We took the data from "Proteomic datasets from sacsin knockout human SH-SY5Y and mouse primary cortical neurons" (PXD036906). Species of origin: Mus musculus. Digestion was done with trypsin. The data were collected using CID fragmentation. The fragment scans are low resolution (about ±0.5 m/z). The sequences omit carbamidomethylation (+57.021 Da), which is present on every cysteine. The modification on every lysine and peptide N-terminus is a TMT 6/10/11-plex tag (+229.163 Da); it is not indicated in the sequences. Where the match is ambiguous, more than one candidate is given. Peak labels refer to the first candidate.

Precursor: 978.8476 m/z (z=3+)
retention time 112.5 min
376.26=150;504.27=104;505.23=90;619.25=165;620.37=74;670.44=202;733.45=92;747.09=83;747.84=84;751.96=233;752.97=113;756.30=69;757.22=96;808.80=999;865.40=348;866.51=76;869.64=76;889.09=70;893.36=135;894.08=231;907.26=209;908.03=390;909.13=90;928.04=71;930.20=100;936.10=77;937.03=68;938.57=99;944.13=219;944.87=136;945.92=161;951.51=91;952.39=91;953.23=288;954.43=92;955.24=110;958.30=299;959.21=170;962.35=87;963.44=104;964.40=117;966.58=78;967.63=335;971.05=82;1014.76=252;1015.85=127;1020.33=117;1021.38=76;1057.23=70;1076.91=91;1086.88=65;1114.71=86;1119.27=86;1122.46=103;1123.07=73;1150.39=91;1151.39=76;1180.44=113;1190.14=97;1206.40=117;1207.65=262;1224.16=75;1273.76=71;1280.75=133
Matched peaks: 376.26 [y1 +K]; 504.27 [y2 +Q]; 619.25 [y3 +D]; 907.26 [y5 +CQ]; 1020.33 [y6 +I]; 1206.40 [y8 +GE]; 869.64 [y13^2]; 756.30 [b5]; 952.39 [b7 +PV]; 670.44 [b12^2]; 751.96 [b13^2 +Y]; 808.80 [b14^2 +I]; 865.40 [b15^2 +L]; 893.36 [b16^2 +G]; 958.30 [b17^2 +E]; 1180.44 [b10-NH3]; 620.37 [y3 isotope]
Rank 1: SPDVQPVSASAAYILGEICQDQK
P(correct): 90%
Modified residues: only the fixed ones | Elemental formula: C122[13C]8H210N30[15N]2O42S | Theoretical neutral mass: 2933.5210 Da | From protein: Ras GTPase-activating protein 2 (Rasa2, P58069) | Position in protein: 335-357 | Organism: Mus musculus | Order not shown by the fragments: S1-Q5, P6-V7, S8-S10, C19-Q20